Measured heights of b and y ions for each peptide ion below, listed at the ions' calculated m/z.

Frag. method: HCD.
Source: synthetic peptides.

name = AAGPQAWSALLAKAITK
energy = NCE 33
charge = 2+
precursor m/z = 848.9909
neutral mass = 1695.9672
[1015.651,1000] [y(10)+],
[1201.730,951] [y(11)+],
[1272.767,477] [y(12)+],
[496.251,435] [b(6)+],
[248.160,434] [y(2)+],
[928.619,426] [y(9)+],
[777.954,408] [y(15)++],
[749.443,402] [y(14)++],
[432.282,386] [y(4)+],
[147.113,345] [y(1)+],
[425.214,344] [b(5)+],
[631.414,334] [y(6)+],
[857.582,315] [y(8)+],
[682.331,288] [b(7)+],
[744.498,284] [y(7)+],
[297.156,281] [b(4)+],
[560.377,278] [y(5)+],
[361.245,187] [y(3)+],
[813.472,142] [y(16)++],
[953.484,91] [b(10)+],
[1336.737,71] [b(14)+],
[143.081,39] [b(2)+],
[200.103,34] [b(3)+],
[1066.568,33] [b(11)+],
[668.872,31] [b(14)++],
[1400.826,31] [y(13)+],
[1449.821,28] [b(15)+]
END

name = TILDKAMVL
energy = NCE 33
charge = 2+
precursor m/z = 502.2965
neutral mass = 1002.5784
[215.139,1000] [b(2)+],
[789.454,865] [y(7)+],
[132.102,798] [y(1)+],
[642.382,404] [b(6)+],
[773.423,324] [b(7)+],
[676.370,299] [y(6)+],
[231.170,211] [y(2)+],
[561.343,194] [y(5)+],
[872.491,81] [b(8)+],
[443.250,75] [b(4)+],
[328.223,42] [b(3)+]
END

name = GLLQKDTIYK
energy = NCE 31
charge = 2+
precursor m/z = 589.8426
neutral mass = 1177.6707
[504.790,1000] [y(8)++],
[767.430,812] [y(6)+],
[310.176,797] [y(2)+],
[895.488,716] [y(7)+],
[147.113,523] [y(1)+],
[869.509,438] [b(8)+],
[1008.572,424] [y(8)+],
[639.335,349] [y(5)+],
[171.113,305] [b(2)+],
[284.197,299] [b(3)+],
[524.308,262] [y(4)+],
[756.425,235] [b(7)+],
[655.377,170] [b(6)+],
[1032.572,166] [b(9)+],
[561.332,136] [y(9)++],
[412.255,134] [b(4)+],
[448.248,113] [y(7)++],
[423.260,55] [y(3)+]
END

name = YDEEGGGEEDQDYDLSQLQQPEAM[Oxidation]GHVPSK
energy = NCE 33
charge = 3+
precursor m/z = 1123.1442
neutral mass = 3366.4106
[331.198,1000] [y(3)+],
[279.098,599] [b(2)+],
[1068.514,396] [y(10)+],
[408.140,246] [b(3)+],
[534.761,160] [y(10)++],
[234.145,158] [y(2)+],
[430.266,150] [y(4)+],
[624.346,108] [y(6)+],
[147.113,97] [y(1)+],
[537.183,92] [b(4)+],
[842.419,75] [y(8)+],
[837.290,55] [b(8)+],
[771.382,46] [y(7)+],
[1602.535,44] [b(14)+],
[1196.573,43] [y(11)+],
[1437.715,42] [y(13)+],
[1324.631,40] [y(12)+],
[966.332,37] [b(9)+],
[651.226,35] [b(6)+],
[567.325,33] [y(5)+],
[594.204,32] [b(5)+],
[708.247,31] [b(7)+],
[1081.359,29] [b(10)+],
[971.461,21] [y(9)+],
[1209.418,20] [b(11)+],
[284.166,19] [y(5)++],
[1652.806,17] [y(15)+],
[719.361,14] [y(13)++],
[1416.125,11] [y(26)++],
[826.907,9] [y(15)++],
[1565.774,9] [y(14)+],
[883.449,8] [y(16)++],
[1715.619,8] [b(15)+],
[421.713,8] [y(8)++],
[598.790,6] [y(11)++]
END

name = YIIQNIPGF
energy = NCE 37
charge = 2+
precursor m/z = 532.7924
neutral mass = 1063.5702
[320.160,1000] [y(3)+],
[166.086,522] [y(1)+],
[277.155,401] [b(2)+],
[223.108,215] [y(2)+],
[632.340,167] [b(5)+],
[390.239,118] [b(3)+],
[518.297,89] [b(4)+]
END

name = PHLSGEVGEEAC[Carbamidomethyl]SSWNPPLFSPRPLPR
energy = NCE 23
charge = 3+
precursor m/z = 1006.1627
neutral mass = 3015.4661
[235.119,1000] [b(2)+],
[1391.684,845] [y(25)++],
[1335.142,744] [y(24)++],
[638.880,255] [y(11)++],
[1291.626,254] [y(23)++],
[1149.060,248] [y(20)++],
[348.203,243] [b(3)+],
[991.507,176] [y(17)++],
[1198.594,167] [y(21)++],
[720.367,157] [b(7)+],
[435.235,98] [b(4)+],
[1056.028,77] [y(18)++],
[1263.116,76] [y(22)++],
[621.299,71] [b(6)+],
[175.119,58] [y(1)+],
[411.751,54] [y(7)++],
[777.389,53] [b(8)+],
[906.432,53] [b(9)+],
[1740.728,52] [b(16)+]
END

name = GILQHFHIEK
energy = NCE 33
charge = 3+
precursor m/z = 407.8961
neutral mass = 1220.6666
[526.288,1000] [y(8)++],
[526.298,1000] [y(4)+],
[405.716,727] [y(6)++],
[147.113,725] [y(1)+],
[810.426,674] [y(6)+],
[673.367,530] [y(5)+],
[276.155,427] [y(2)+],
[171.113,393] [b(2)+],
[389.239,369] [y(3)+],
[469.746,63] [y(7)++],
[337.187,37] [y(5)++],
[284.197,34] [b(3)+],
[938.484,34] [y(7)+],
[263.653,22] [y(4)++],
[417.224,21] [b(7)++],
[833.442,15] [b(7)+],
[348.695,15] [b(6)++],
[549.314,10] [b(5)+]
END

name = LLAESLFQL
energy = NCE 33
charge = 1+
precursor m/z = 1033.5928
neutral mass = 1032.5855
[227.175,1000] [b(2)+],
[514.287,955] [b(5)+],
[298.213,662] [b(3)+],
[627.371,378] [b(6)+],
[260.160,348] [y(2)+],
[427.255,333] [b(4)+],
[407.229,310] [y(3)+],
[774.440,92] [b(7)+],
[902.498,29] [b(8)+],
[132.102,26] [y(1)+],
[736.388,13] [y(6)+]
END

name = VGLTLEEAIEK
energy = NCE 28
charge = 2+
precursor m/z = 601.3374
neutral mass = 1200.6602
[932.494,1000] [y(8)+],
[718.362,728] [y(6)+],
[831.446,717] [y(7)+],
[1102.599,569] [y(10)+],
[147.113,478] [y(1)+],
[270.181,357] [b(3)+],
[157.097,302] [b(2)+],
[371.229,280] [b(4)+],
[523.292,245] [y(9)++],
[589.319,184] [y(5)+],
[466.750,163] [y(8)++]
END

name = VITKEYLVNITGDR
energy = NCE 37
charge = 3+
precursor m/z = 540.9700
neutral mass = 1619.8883
[448.215,1000] [y(4)+],
[675.342,833] [y(6)+],
[175.119,444] [y(1)+],
[561.299,355] [y(5)+],
[347.167,313] [y(3)+],
[734.408,261] [b(6)+],
[847.492,196] [b(7)+],
[774.410,194] [y(7)+],
[213.160,168] [b(2)+],
[286.176,123] [b(5)++],
[1179.600,98] [y(10)+],
[1050.558,73] [y(9)+],
[887.495,60] [y(8)+],
[946.561,50] [b(8)+],
[314.207,29] [b(3)+],
[442.302,27] [b(4)+],
[1060.604,26] [b(9)+],
[290.146,25] [y(2)+],
[654.351,10] [y(11)++],
[224.611,10] [y(4)++],
[367.708,9] [b(6)++],
[587.348,8] [b(10)++]
END